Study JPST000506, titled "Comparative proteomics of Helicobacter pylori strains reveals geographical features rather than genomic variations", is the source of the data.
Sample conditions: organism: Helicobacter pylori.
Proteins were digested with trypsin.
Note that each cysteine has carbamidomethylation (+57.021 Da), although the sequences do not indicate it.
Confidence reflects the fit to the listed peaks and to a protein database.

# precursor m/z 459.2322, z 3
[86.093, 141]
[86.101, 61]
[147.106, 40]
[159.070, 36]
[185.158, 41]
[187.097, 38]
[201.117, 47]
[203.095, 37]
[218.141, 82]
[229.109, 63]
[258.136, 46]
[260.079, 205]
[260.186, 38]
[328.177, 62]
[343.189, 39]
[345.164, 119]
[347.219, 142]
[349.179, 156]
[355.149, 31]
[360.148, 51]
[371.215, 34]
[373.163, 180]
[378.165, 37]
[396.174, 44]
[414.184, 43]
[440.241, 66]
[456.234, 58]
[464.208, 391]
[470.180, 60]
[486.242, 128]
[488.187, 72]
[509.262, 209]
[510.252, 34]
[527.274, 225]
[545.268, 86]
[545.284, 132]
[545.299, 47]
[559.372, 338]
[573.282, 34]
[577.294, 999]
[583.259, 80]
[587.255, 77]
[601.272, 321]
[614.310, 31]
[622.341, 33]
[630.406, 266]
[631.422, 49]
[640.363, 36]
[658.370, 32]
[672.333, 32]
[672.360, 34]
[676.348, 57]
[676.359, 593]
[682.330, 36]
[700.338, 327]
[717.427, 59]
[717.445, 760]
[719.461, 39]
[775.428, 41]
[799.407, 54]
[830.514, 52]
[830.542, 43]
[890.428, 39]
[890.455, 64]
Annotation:
ion	m/z
y3 +MAK	349.179
y4 +D	464.208
y5 +L	577.294
y6 +V	676.359
y7 +V	775.428
y8 +D	890.455
b3 +SGD	260.079
b4 +L	373.163
b5 +I	486.242
b6 +D	601.272
b7 +V	700.338
b8 +V	799.407
y2-NH3	201.117
b4-H2O	355.149
b6-H2O	583.259
b7-H2O	682.330
a6	573.282
L/I immonium	86.093
Likeliest peptide: SGDLIDVVLDMAK
Posterior probability: 90%
Mods: none | Elemental formula: C59H102N14O21S | Calculated mass: 1374.7065 Da | Error: -23.0 ppm | Organism: Helicobacter pylori | Neutral mass: 1374.675 Da | Order not shown by the fragments: S1-D3, M11-K13
Further peaks fit a co-eluting peptide: TTLSAAISAVLSLK (3+), giving b6 545.284, y5 559.372, y6 630.406, b7 658.370, y7 717.445